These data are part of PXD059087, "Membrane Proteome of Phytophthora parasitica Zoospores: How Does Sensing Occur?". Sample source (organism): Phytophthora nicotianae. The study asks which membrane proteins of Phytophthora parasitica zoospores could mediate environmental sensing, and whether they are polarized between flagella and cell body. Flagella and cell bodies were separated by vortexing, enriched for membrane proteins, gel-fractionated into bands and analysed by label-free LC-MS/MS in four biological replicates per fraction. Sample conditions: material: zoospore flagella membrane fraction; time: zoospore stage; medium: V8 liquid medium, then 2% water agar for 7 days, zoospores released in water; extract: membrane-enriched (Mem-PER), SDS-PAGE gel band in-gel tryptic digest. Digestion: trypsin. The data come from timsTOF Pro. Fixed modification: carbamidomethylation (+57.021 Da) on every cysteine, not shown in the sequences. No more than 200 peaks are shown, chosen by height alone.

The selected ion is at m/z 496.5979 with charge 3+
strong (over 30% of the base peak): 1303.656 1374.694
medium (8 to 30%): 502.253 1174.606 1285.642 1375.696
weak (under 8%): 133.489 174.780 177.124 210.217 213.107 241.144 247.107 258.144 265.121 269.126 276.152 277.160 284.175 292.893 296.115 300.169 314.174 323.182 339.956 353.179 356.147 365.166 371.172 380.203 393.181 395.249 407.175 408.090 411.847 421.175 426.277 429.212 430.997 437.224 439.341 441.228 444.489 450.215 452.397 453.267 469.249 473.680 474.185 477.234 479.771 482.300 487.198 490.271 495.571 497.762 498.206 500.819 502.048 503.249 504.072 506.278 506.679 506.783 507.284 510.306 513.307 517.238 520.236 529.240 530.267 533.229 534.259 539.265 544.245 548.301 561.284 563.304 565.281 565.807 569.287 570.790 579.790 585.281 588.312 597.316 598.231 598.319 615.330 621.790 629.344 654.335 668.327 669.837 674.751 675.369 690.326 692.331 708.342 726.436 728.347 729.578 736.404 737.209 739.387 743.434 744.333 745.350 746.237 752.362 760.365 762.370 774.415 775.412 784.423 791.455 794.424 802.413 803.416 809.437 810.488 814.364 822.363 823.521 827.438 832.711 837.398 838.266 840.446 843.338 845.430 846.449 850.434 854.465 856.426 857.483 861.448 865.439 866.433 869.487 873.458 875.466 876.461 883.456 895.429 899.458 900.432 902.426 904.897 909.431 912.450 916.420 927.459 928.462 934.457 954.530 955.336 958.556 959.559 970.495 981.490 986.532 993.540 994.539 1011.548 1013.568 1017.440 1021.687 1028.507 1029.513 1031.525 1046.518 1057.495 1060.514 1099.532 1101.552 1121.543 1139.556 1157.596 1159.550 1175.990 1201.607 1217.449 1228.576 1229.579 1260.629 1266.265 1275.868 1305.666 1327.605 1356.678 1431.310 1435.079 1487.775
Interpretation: LAEYGPNKLPEEK (almost certain, 99%)
Molecular formula: C67H106N16O22
Calculated monoisotopic mass: 1486.7668 Da
Matched intensity: 72%
Cleavages seen: 10 of 12
Observed mass: 1486.772 Da
Peak assignments:
| m/z | ion |
|---|---|
| 276.15 | y2 |
| 502.25 | y4 |
| 615.33 | y5 |
| 743.43 | y6 |
| 857.48 | y7 |
| 954.53 | y8 |
| 1011.55 | y9 |
| 506.28 | y9++ |
| 1174.61 | y10 |
| 1303.66 | y11 |
| 1374.69 | y12 |
| 314.17 | b3 |
| 477.23 | b4 |
| 534.26 | b5 |
| 745.35 | b7 |
| 873.46 | b8 |
| 437.22 | b8++ |
| 986.53 | b9 |
| 258.14 | y2-H2O |
| 597.32 | y5-H2O |
| 840.45 | y7-NH3 |
| 469.25 | y8-NH3++ |
| 993.54 | y9-H2O |
| 994.54 | y9-NH3 |
| 1157.60 | y10-NH3 |
| 1285.64 | y11-H2O |
| 1356.68 | y12-H2O |
| 856.43 | b8-NH3 |
| 1487.78 | prec |
| 269.13 | internal GPN |
| 356.15 | internal PEE |
| 421.18 | internal AEYG |
| 598.32 | y5-H2O M+1 |
| 1375.70 | y12 M+1 |